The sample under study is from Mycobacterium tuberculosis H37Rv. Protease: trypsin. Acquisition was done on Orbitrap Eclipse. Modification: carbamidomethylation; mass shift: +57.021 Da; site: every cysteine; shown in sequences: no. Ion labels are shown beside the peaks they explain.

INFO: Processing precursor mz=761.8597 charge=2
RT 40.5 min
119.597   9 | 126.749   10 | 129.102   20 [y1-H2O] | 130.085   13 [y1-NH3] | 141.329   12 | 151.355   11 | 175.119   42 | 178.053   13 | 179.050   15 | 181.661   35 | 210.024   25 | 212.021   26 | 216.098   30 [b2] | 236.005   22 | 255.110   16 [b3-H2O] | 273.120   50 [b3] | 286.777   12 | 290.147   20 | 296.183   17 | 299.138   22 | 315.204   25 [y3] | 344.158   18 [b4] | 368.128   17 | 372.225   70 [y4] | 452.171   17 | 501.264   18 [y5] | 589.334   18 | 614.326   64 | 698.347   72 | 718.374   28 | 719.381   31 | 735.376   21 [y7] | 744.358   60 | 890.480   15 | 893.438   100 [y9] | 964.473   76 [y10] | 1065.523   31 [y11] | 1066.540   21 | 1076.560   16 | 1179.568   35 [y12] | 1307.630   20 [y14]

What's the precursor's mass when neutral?
1521.705 Da, obtained as 2 × (m/z − 1.00728).

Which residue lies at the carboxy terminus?
Lysine, written K.

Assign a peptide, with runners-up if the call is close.
TNGANTAGTFSEGPAK (99%)

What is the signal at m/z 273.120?
m/z 273.120 is due to b3, that is, the first 3 residues (TNG), charge 1+.

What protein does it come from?
Uncharacterized protein Rv2203 (Rv2203, P9WLI7), residues 99 to 114.

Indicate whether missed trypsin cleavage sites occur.
No, none.

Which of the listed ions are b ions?
b2, b3 and b4.